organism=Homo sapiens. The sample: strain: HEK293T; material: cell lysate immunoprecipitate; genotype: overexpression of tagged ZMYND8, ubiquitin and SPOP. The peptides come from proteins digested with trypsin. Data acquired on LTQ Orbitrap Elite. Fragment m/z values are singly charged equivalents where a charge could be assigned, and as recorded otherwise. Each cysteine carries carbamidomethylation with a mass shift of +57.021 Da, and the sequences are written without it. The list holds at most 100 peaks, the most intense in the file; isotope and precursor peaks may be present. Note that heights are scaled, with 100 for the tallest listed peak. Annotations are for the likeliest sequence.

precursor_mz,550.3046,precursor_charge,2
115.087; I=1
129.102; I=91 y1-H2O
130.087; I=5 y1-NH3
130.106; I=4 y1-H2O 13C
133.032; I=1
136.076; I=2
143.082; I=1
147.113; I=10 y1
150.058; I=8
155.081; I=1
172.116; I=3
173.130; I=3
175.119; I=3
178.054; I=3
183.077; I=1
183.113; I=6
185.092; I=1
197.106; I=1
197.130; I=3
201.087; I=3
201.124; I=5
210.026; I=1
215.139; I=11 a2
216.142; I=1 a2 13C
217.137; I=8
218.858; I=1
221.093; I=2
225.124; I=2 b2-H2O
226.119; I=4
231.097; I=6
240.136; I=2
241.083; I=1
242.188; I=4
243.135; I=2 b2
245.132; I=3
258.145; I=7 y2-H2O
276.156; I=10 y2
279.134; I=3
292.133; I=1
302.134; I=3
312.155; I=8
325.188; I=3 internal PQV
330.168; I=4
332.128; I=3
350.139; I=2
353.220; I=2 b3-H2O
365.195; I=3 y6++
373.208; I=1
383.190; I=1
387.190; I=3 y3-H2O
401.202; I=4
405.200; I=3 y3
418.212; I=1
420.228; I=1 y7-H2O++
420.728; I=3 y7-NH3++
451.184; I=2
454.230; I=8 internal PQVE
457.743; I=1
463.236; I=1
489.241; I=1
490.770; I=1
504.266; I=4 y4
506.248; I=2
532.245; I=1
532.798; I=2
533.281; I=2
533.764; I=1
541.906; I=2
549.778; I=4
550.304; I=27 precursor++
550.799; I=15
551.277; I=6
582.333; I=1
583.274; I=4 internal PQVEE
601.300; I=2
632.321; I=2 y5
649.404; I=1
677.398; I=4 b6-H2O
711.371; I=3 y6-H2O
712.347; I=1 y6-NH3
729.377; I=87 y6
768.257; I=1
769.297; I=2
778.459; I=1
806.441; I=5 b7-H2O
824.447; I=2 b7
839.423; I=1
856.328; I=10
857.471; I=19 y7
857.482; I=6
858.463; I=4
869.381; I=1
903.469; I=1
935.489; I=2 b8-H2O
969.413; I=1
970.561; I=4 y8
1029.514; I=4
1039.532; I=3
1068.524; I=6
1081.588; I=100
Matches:
* ELKPQVEEK | 99%
Chemical formula: C48H82N12O17
Theoretical neutral mass: 1098.5921 Da
Precursor mass error: +2.3 ppm
Explained intensity: 53%